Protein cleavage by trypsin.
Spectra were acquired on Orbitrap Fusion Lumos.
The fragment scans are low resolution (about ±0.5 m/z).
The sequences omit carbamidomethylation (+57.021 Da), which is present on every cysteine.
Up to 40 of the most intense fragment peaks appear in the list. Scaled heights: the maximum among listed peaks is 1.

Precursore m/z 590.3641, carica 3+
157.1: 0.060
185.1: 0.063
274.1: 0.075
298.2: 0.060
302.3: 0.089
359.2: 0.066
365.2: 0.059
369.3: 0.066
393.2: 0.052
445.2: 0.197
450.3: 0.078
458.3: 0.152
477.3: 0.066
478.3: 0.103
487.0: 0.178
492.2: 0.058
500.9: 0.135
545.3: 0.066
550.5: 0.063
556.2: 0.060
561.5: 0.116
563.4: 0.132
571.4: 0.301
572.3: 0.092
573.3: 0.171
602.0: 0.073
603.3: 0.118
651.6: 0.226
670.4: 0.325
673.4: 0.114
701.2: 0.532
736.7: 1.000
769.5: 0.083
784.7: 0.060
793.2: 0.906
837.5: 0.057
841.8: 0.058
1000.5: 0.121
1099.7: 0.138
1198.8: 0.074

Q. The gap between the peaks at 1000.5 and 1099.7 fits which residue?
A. Observed difference: 99.2. Matching residue: valine (V). Residue mass: 99.1.

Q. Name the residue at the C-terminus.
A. Arginine (R)

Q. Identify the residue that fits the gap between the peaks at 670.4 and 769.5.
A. Subtraction gives 99.1, which matches the residue mass of valine (V) (99.1).

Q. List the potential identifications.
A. SPLAVVRNYVVIVLAR
Reliability: very high
Could also be: -

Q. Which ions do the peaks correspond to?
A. y3 (359.2), y4 (458.3), y5 (571.4), y6 (670.4), y7 (769.5), y10^2+ (602.0), y11^2+ (651.6), y12^2+ (701.2), y13^2+ (736.7), y14^2+ (793.2), y15^2+ (841.8), y15^3+ (561.5), b2 (185.1), b3 (298.2), b4 (369.3), b8 (837.5), b9 (1000.5), b9^2+ (500.9), b10 (1099.7), b10^2+ (550.5), b11 (1198.8), b5-H2O (450.3), y5 isotope (572.3)

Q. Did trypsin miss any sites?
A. Count: 1. Location: after R7.

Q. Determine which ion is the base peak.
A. m/z 736.7: y13^2+, the last 13 residues (AVVRNYVVIVLAR), charge 2+.